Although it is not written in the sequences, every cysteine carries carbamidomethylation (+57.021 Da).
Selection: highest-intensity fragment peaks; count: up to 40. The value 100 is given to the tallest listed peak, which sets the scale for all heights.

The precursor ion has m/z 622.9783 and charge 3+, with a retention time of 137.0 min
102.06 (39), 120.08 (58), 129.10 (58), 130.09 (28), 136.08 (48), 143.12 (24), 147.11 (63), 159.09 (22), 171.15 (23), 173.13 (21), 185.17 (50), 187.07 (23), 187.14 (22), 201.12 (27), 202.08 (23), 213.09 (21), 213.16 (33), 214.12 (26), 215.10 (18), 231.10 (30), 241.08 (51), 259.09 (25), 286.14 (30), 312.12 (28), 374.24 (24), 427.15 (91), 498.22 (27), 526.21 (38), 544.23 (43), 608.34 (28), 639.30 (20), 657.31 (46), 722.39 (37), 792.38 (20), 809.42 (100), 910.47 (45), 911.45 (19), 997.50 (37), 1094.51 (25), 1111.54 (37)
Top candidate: EEADVIVNSTSNSFNLK
Confidence: almost certain, 99%
Molecular formula: C79H127N21O31 | Calculated mass: 1865.9007 Da | Mass error: +6.6 ppm | Cleavages seen: 11 of 16 | From protein: Protein mono-ADP-ribosyltransferase PARP14 (PARP14, Q460N5) | Neutral mass: 1865.913 Da
Ions assigned:
* 147.11 = y(1) +K
* 374.24 = y(3) +NL
* 608.34 = y(5) +SF
* 722.39 = y(6) +N
* 809.42 = y(7) +S
* 910.47 = y(8) +T
* 997.50 = y(9) +S
* 1111.54 = y(10) +N
* 259.09 = b(2) +EE
* 544.23 = b(5) +ADV
* 657.31 = b(6) +I
* 129.10 = y(1)-H2O
* 130.09 = y(1)-NH3
* 1094.51 = y(10)-NH3
* 241.08 = b(2)-H2O
* 312.12 = b(3)-H2O
* 427.15 = b(4)-H2O
* 526.21 = b(5)-H2O
* 639.30 = b(6)-H2O
* 102.06 = a(1)
* 231.10 = a(2)
* 185.17 = internal-VI-CO
* 187.07 = internal-AD
* 202.08 = internal-NS
* 213.16 = internal-VI
* 214.12 = internal-VN
* 215.10 = internal-DV
* 286.14 = internal-ADV
* 120.08 = imm. F

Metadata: Species: Homo sapiens. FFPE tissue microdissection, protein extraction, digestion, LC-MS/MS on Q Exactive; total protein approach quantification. Experimental condition: material: colorectal tissue, microdissected cells (FFPE); clinical group: adenoma. Proteolysis was carried out with trypsin. Note that fragmentation was by HCD.